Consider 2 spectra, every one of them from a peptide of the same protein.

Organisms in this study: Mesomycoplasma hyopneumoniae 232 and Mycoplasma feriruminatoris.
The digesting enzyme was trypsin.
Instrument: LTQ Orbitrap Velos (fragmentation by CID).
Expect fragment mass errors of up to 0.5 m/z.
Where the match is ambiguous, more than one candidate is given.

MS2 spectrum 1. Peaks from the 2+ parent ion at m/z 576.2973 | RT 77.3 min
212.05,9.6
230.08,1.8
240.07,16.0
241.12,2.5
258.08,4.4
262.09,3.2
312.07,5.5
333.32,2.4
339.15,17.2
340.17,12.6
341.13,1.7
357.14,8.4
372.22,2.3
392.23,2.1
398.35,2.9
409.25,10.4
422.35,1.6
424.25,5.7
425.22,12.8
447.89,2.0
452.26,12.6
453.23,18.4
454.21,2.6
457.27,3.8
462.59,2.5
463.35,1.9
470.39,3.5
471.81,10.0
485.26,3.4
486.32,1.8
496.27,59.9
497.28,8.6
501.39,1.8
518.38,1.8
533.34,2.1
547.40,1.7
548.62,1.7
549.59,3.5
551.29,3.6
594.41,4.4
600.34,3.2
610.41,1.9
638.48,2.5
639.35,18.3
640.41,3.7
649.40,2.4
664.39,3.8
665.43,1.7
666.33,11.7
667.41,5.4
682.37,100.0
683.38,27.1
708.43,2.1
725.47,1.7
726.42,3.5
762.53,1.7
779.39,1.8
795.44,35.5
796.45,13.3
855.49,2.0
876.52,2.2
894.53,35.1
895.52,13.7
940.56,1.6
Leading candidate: QEVIWSFSR (confidence 99%)
Explained peaks:
212.05,9.6 unknown
230.08,1.8 unknown
240.07,16.0 b2-H2O+
241.12,2.5 unknown
258.08,4.4 b2+
262.09,3.2 y2+
312.07,5.5 unknown
333.32,2.4 unknown
339.15,17.2 b3-H2O+
340.17,12.6 unknown
341.13,1.7 unknown
357.14,8.4 b3+
372.22,2.3 unknown
392.23,2.1 y3-NH3+
398.35,2.9 y6++
409.25,10.4 y3+
422.35,1.6 unknown
424.25,5.7 unknown
425.22,12.8 unknown
447.89,2.0 unknown
452.26,12.6 b4-H2O+
453.23,18.4 b4-NH3+
454.21,2.6 b4-NH3+ isotope
457.27,3.8 unknown
462.59,2.5 unknown
463.35,1.9 unknown
470.39,3.5 b4+
471.81,10.0 unknown
485.26,3.4 unknown
486.32,1.8 unknown
496.27,59.9 y4+
497.28,8.6 y4+ isotope
501.39,1.8 unknown
518.38,1.8 unknown
533.34,2.1 unknown
547.40,1.7 unknown
548.62,1.7 unknown
549.59,3.5 unknown
551.29,3.6 unknown
594.41,4.4 unknown
600.34,3.2 unknown
610.41,1.9 unknown
638.48,2.5 b5-H2O+
639.35,18.3 b5-NH3+
640.41,3.7 b5-NH3+ isotope
649.40,2.4 unknown
664.39,3.8 y5-H2O+
665.43,1.7 y5-H2O+ isotope
666.33,11.7 unknown
667.41,5.4 unknown
682.37,100.0 y5+
683.38,27.1 y5+ isotope
708.43,2.1 unknown
725.47,1.7 unknown
726.42,3.5 b6-NH3+
762.53,1.7 unknown
779.39,1.8 unknown
795.44,35.5 y6+
796.45,13.3 y6+ isotope
855.49,2.0 unknown
876.52,2.2 y7-H2O+
894.53,35.1 y7+
895.52,13.7 y7+ isotope
940.56,1.6 unknown

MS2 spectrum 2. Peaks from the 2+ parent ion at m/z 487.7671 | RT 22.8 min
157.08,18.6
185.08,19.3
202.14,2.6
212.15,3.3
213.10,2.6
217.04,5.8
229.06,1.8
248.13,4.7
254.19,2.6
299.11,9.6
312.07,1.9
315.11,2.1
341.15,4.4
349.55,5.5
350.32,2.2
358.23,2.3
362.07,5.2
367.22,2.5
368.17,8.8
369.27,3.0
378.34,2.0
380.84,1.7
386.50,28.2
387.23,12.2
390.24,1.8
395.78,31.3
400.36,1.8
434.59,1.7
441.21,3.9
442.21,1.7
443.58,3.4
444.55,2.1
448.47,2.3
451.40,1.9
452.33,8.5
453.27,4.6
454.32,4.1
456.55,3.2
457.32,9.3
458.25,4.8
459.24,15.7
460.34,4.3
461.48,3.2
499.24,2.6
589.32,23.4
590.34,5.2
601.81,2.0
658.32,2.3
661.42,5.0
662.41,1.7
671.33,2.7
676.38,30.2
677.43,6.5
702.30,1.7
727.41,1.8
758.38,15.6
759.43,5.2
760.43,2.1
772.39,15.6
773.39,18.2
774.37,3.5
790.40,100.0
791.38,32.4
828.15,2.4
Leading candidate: AINSINNTK (confidence 99%)
Explained peaks:
157.08,18.6 a2+
185.08,19.3 b2+
202.14,2.6 unknown
212.15,3.3 unknown
213.10,2.6 unknown
217.04,5.8 unknown
229.06,1.8 unknown
248.13,4.7 y2+
254.19,2.6 unknown
299.11,9.6 b3+
312.07,1.9 unknown
315.11,2.1 unknown
341.15,4.4 unknown
349.55,5.5 unknown
350.32,2.2 unknown
358.23,2.3 a4+
362.07,5.2 y3+
367.22,2.5 unknown
368.17,8.8 b4-H2O+
369.27,3.0 unknown
378.34,2.0 unknown
380.84,1.7 unknown
386.50,28.2 unknown
387.23,12.2 unknown
390.24,1.8 unknown
395.78,31.3 y7++
400.36,1.8 unknown
434.59,1.7 unknown
441.21,3.9 unknown
442.21,1.7 unknown
443.58,3.4 unknown
444.55,2.1 unknown
448.47,2.3 unknown
451.40,1.9 unknown
452.33,8.5 y8++
453.27,4.6 unknown
454.32,4.1 unknown
456.55,3.2 unknown
457.32,9.3 unknown
458.25,4.8 unknown
459.24,15.7 y4-NH3+
460.34,4.3 y4-NH3+ isotope
461.48,3.2 unknown
499.24,2.6 b5+
589.32,23.4 y5+
590.34,5.2 y5+ isotope
601.81,2.0 unknown
658.32,2.3 y6-H2O+
661.42,5.0 unknown
662.41,1.7 unknown
671.33,2.7 unknown
676.38,30.2 y6+
677.43,6.5 y6+ isotope
702.30,1.7 unknown
727.41,1.8 b7+
758.38,15.6 unknown
759.43,5.2 unknown
760.43,2.1 unknown
772.39,15.6 y7-H2O+
773.39,18.2 y7-NH3+
774.37,3.5 y7-NH3+ isotope
790.40,100.0 y7+
791.38,32.4 y7+ isotope
828.15,2.4 unknown

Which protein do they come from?
P110 membrane protein (p110, Q600G1, Mesomycoplasma hyopneumoniae).

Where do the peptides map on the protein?
QEVIWSFSR (458-466), AINSINNTK (1091-1099).

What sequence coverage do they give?
Of the 1410 residues in the protein, the peptides cover 18, or 1%.